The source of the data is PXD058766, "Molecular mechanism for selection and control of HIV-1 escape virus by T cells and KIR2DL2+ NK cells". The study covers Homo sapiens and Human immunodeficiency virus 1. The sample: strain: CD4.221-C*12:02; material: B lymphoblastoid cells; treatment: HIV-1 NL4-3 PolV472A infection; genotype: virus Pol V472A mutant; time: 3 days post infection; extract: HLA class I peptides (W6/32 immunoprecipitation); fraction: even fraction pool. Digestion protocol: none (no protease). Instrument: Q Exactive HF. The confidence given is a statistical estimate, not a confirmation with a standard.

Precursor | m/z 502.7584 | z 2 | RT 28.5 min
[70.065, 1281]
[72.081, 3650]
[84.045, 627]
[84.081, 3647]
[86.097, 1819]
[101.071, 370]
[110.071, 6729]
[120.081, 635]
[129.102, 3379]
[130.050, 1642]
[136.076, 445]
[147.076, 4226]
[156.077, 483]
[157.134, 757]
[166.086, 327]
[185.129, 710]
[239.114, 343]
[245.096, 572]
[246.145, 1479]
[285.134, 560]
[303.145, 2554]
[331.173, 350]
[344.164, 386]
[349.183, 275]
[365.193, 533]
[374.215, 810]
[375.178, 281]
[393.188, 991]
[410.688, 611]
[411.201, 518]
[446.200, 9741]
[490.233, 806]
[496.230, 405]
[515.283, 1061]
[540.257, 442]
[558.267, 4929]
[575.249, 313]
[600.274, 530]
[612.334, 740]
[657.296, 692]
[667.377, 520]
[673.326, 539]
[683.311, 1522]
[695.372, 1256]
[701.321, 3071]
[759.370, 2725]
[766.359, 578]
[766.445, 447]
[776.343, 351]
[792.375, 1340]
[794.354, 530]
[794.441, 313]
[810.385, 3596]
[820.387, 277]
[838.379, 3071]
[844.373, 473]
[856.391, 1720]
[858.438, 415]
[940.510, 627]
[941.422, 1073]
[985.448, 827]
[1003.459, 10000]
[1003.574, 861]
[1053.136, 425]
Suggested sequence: LAKSDPM[+15.9949]VQ 99%
PTMs: oxidation on M7 | Molecular formula: C42H73N11O15S | Monoisotopic mass: 1003.5008 Da | Share of listed intensity explained: 29% | Backbone bonds with an ion: 5 of 8 | Species: Homo sapiens | Precursor neutral mass: 1003.502 Da
Labelled peaks:
| m/z | ion |
|---|---|
| 147.076 | y1 |
| 72.081 | imm V |
| 84.081 | imm K-17 |
| 759.370 | b7 |
| 86.097 | imm L/I |
| 130.050 | y1-17 |
| 246.145 | y2 |
| 70.065 | imm P |
| 695.372 | b7-64 |
| 515.283 | b5 |
| 490.233 | y4 |
| 157.134 | a2 |
| 612.334 | b6 |
| 185.129 | b2 |
| 84.045 | imm Q-17 |
| 858.438 | b8 |
| 344.164 | int PM[+15.9949]V |
| 101.071 | imm Q |
| 794.441 | b8-64 |
| 820.387 | y7 |
Apparently also in the isolation window: SSRDPGTHF [z=2] - y1 166.086, y2 303.145, b3 331.173, b4 446.200, y5 558.267, b6 600.274, b7 701.321, b8 838.379